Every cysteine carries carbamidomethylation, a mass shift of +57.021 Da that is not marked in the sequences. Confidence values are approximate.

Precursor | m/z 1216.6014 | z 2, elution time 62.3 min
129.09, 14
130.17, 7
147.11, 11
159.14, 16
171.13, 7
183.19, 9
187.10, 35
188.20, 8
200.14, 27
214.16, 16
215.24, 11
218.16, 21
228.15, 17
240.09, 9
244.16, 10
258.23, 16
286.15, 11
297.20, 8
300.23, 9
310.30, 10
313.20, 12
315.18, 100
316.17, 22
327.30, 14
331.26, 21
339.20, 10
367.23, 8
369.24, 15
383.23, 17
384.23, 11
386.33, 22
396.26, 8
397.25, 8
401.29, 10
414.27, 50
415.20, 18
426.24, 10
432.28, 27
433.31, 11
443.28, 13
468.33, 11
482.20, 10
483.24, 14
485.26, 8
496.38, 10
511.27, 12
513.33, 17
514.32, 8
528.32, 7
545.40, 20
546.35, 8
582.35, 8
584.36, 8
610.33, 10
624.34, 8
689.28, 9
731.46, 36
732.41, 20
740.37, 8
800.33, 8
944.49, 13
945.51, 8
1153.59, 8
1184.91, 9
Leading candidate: GEQVVNIGSQDMNDNVWLTLAK as its M+1 isotope
Posterior probability: 65%
Competing matches: GEQVVNIGSQDMNDDVWLTLAK - 25%
The fragments do not clearly separate these candidates.
What each peak is under the best match: {"b3": 315.18, "b4": 414.27, "y6": 731.46, "b2": 187.10, "y4": 432.28, "y2-H2O": 200.14, "y2": 218.16, "y3": 331.26, "y5": 545.40, "y6 M+1": 732.41, "b4 M+1": 415.20, "b5": 513.33, "y1-H2O": 129.09, "y8": 944.49, "y3-H2O": 313.20, "y1": 147.11, "b6-NH3": 610.33, "y5 M+1": 546.35, "b7": 740.37, "b3-H2O": 297.20, "b4-H2O": 396.26, "a5": 485.26, "y8 M+1": 945.51, "y5-NH3": 528.32}

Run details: Material from Escherichia coli was analysed. Recorded for this sample: material: cell pellet; medium: Mueller-Hinton II broth; time: overnight culture. Digestion protease: trypsin. Instrument: Orbitrap Fusion Lumos; fragmentation: HCD. Expect fragment mass errors of up to 0.5 m/z.